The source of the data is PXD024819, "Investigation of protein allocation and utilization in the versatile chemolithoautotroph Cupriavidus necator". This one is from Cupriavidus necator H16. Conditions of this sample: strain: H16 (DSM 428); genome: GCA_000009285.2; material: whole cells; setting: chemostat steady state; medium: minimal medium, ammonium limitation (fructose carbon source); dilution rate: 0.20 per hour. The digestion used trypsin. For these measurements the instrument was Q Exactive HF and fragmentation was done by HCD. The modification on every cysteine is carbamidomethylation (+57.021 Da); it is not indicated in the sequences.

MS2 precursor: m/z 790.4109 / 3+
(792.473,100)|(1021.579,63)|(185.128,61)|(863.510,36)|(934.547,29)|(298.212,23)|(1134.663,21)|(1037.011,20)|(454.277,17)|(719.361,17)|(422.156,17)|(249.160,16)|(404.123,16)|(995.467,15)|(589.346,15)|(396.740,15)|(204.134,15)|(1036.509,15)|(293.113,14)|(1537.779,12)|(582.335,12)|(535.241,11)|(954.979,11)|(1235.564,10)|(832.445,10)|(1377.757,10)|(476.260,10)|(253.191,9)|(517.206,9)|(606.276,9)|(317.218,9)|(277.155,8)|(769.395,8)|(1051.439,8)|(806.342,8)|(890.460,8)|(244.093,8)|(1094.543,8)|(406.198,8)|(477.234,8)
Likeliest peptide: IAIYEEICDQLSAAPIQHIGK
ID confidence: confident
Modifications: only the fixed ones
Calculated monoisotopic mass: 2368.2097 Da
Protein: Predicted RNA-binding protein containing KH domain (H16_A2449, Q0K8Y3)
Taxon: Cupriavidus necator
Peak identities:
* 185.128 = b2
* 204.134 = y2
* 244.093 = internal-DQ
* 249.160 = internal-IY-28
* 277.155 = internal-IY
* 293.113 = internal-YE
* 298.212 = b3
* 317.218 = y3
* 396.740 = y7^2
* 404.123 = internal-CDQ
* 406.198 = internal-IYE
* 422.156 = internal-YEE
* 454.277 = y4
* 476.260 = internal-PIQH
* 477.234 = internal-AIYE
* 517.206 = internal-ICDQ
* 535.241 = internal-IYEE
* 582.335 = y5
* 589.346 = internal-PIQHI
* 719.361 = b6
* 769.395 = y14^2
* 792.473 = y7
* 832.445 = b7
* 863.510 = y8
* 890.460 = y16^2
* 934.547 = y9
* 954.979 = y17^2
* 1021.579 = y10
* 1036.509 = y18^2
* 1037.011 = y18^2 isotope
* 1134.663 = y11
* 1235.564 = b10
* 1377.757 = y13
* 1537.779 = y14